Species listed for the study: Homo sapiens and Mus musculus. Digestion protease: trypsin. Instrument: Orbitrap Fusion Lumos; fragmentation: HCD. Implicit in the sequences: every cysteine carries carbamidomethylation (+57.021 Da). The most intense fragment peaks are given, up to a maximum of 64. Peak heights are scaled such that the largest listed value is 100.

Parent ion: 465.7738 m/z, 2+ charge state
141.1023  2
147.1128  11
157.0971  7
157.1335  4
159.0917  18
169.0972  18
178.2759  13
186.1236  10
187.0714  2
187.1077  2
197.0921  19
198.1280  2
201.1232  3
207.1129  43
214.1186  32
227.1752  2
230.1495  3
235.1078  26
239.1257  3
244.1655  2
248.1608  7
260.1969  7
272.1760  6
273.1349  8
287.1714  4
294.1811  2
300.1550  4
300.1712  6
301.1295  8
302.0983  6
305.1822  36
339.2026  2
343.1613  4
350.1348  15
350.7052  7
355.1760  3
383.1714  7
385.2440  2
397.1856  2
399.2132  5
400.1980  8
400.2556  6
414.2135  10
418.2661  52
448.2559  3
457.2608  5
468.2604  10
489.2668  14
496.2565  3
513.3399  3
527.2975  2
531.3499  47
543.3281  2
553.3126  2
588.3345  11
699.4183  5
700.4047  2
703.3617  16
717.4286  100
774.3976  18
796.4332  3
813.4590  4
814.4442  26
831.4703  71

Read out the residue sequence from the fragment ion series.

The precursor ion (m/z 465.7738, charge 2+) has a neutral mass of 929.533 Da.

The y-ion series, read from the C-terminus, with a start of 19.018 (water plus a proton):
y1 147.1128: +128.0950 = K
y2 248.1608: +101.0480 = T
y3 305.1822: +57.0214 = G
y4 418.2661: +113.0839 = L/I
y5 531.3499: +113.0838 = L/I
y6 717.4286: +186.0787 = W
y7 831.4703: +114.0417 = N
Difference between MH+ and the last y ion: 99.07 = V

b ladder, read from the N-terminal end, beginning with a proton (1.007):
b2 214.1186: +213.1113 = tentatively G + R, or N + V, order unknown
b3 400.1980: +186.0794 = W

The peptide VNWLLGTK is the match, with a theoretical mass of 929.533 Da. Telling L from I takes more than these masses.

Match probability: 99%
Marked peaks:
717.4286 y6+
831.4703 y7+
418.2661 y4+
531.3499 y5+
305.1822 y3+
214.1186 b2+
814.4442 y7-NH3+
197.0921 b2-NH3+
159.0917 imm. W
147.1128 y1+
414.2135 NWL internal
186.1236 a2+
301.1295 NW internal
400.1980 b3+
273.1349 NW-CO internal
383.1714 b3-NH3+
350.7052 y6-NH3++
248.1608 y2+
272.1760 WL-CO internal
300.1712 WL internal
400.2556 y4-H2O+
457.2608 precursor-NH3++
699.4183 y6-H2O+
287.1714 y3-H2O+
813.4590 y7-H2O+
201.1232 y4-NH3++
230.1495 y2-H2O+
496.2565 b4-NH3+
513.3399 y5-H2O+
700.4047 y6-NH3+
227.1752 LL internal
527.2975 NWLL internal
385.2440 LLGT internal